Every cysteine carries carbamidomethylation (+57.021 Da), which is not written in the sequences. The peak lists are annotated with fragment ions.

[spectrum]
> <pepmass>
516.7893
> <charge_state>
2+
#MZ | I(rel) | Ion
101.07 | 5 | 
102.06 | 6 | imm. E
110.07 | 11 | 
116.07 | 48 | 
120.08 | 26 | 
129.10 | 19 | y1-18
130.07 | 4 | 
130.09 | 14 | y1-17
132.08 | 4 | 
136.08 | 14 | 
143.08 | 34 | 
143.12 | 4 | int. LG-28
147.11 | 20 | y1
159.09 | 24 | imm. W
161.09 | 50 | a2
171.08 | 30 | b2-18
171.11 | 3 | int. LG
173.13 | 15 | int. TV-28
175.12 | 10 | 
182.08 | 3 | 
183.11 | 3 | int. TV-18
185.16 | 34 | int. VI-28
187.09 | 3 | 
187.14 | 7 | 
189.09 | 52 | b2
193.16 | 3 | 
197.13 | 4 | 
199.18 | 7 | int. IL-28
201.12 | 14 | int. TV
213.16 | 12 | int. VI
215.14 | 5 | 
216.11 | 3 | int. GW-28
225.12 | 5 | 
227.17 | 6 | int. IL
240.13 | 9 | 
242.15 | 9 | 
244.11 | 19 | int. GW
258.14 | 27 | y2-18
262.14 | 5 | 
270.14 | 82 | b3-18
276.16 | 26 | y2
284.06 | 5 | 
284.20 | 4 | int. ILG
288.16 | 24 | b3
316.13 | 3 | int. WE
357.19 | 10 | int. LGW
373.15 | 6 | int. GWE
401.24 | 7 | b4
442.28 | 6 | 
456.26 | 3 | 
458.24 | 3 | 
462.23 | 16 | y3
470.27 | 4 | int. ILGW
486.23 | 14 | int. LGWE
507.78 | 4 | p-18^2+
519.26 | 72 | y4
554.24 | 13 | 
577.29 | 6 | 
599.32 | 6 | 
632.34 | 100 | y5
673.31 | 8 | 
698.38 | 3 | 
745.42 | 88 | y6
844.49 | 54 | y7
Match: STVILGWEK (0.99)
Modified residues: none | Calculated mass: 1031.5651 Da | Matched intensity: 77%

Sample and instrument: Organism(s): Danio rerio. Sample conditions: material: larval heads. Proteins were subjected to digestion with trypsin. The instrument in this experiment was Q Exactive. Fragments with a clear isotope pattern were recalculated as singly charged ions.